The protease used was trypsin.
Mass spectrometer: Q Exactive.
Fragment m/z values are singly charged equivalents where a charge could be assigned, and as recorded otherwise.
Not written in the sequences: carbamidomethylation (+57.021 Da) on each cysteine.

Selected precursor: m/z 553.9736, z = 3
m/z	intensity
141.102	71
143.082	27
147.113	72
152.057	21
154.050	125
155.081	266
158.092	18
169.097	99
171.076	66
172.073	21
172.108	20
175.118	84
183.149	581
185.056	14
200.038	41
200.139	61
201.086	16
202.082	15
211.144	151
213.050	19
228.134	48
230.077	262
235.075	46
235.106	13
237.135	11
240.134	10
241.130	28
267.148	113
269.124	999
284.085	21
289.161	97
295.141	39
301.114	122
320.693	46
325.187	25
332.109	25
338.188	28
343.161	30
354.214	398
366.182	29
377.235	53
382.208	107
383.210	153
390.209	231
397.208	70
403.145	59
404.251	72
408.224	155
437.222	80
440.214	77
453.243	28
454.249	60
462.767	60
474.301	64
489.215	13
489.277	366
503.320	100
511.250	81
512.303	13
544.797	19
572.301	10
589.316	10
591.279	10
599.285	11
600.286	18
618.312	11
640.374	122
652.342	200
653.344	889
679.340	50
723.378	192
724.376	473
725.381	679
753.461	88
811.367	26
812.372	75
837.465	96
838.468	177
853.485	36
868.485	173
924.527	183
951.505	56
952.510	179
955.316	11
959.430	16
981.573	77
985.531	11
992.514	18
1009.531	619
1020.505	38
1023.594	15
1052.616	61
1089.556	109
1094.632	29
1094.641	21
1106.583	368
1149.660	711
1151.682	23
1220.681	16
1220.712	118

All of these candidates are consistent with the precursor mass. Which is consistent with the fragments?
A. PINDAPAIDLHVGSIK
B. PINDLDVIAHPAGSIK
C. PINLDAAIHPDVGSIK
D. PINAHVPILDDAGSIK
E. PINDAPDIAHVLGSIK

A, i.e. PINDAPAIDLHVGSIK.

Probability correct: 99%
Peak identities: 147.113 (y1), 183.149 (a2), 211.144 (b2), 240.134 (internal-APA), 301.114 (internal-NDA), 320.693 (y6²⁺), 325.187 (b3), 343.161 (internal-IND), 377.235 (y7²⁺), 397.208 (internal-PAID), 404.251 (y4), 440.214 (b4), 503.320 (y5), 511.250 (b5), 591.279 (b6-NH3), 640.374 (y6), 679.340 (b7), 725.381 (y14²⁺), 753.461 (y7), 868.485 (y8), 981.573 (y9), 1052.616 (y10), 1149.660 (y11)